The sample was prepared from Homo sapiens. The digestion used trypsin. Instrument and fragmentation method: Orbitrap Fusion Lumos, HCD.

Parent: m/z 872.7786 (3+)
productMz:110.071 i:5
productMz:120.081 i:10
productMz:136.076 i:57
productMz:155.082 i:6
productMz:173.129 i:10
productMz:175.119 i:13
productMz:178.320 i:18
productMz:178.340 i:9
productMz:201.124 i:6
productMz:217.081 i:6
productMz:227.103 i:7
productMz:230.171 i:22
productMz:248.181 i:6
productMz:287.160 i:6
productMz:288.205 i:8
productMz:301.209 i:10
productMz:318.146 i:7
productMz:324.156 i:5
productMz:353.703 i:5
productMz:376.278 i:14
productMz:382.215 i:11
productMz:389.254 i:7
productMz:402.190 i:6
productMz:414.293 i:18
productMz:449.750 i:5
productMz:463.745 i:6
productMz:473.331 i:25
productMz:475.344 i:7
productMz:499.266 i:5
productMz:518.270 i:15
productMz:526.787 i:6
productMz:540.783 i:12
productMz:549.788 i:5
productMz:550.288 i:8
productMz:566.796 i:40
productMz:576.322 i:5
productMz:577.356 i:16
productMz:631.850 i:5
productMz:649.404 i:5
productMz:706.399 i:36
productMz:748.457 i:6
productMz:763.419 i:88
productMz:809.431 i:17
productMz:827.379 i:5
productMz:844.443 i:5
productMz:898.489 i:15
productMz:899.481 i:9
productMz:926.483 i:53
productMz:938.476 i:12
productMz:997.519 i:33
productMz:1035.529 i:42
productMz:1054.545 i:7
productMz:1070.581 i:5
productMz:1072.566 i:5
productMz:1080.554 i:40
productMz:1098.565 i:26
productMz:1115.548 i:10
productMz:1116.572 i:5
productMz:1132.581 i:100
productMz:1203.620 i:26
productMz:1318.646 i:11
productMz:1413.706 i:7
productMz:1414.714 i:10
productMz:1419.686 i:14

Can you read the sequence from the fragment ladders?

Precursor m/z 872.7786, charge 3+, neutral mass 2615.314 Da.

y series (read from the C-terminus; start 19.018, water plus a proton):
y1 175.119: +156.101 = R
y2 288.205: +113.086 = L/I
y3 389.254: +101.049 = T
y5 649.404: +260.150 = perhaps F + L/I (order unknown)
y6 809.431: +160.027 = C(+57.02)
y7 938.476: +129.045 = E
y8 1035.529: +97.053 = P
y9 1132.581: +97.052 = P
y10 1203.620: +71.039 = A
y11 1318.646: +115.026 = D
y12 1419.686: +101.040 = T
What is left from the last y ion to MH+: 1196.64 = unidentified residues

b ladder, starting at 1.007 for a proton, read from the N-terminus:
b1 301.209: +300.202 = A with the terminal +229.16
b2 414.293: +113.084 = L/I
b3 577.356: +163.063 = Y
b4 706.399: +129.043 = E
b5 763.419: +57.020 = G
b6 926.483: +163.064 = Y
b7 997.519: +71.036 = A
b8 1098.565: +101.046 = T
b ion 1413.706: +315.141 = perhaps E + W (order unknown)

Across the two ladders, b 1098.565 to the complement of y 1419.686: 99.08 = V

These steps get as far as (+229.16)-ALYEGYATVTDAPPEC(+57.02)<gap 260.150>TLR, leaving the gaps open. L stands for leucine or isoleucine, which have the same mass.

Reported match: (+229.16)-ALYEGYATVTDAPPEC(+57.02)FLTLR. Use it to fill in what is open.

260.150 = FL (calculated 260.152)
Its calculated mass is 2615.314 Da, and the precursor gives 2615.314.

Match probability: 0.99
Assigned peaks:
y1: 175.119
y2: 288.205
y3: 389.254
y5: 649.404
y6: 809.431
y7: 938.476
y8: 1035.529
y8++: 518.270
y9: 1132.581
y9++: 566.796
y10: 1203.620
y11: 1318.646
y12: 1419.686
b1: 301.209
b2: 414.293
b3: 577.356
b4: 706.399
b5: 763.419
b6: 926.483
b7: 997.519
b8: 1098.565
b11: 1413.706
y9-NH3: 1115.548
b8-H2O: 1080.554
a6: 898.489
int TV-CO: 173.129
int TV: 201.124
int TD: 217.081
int PE: 227.103
int PPE: 324.156
immonium F: 120.081
immonium Y: 136.076
intact tag: 230.171
b11 isotope: 1414.714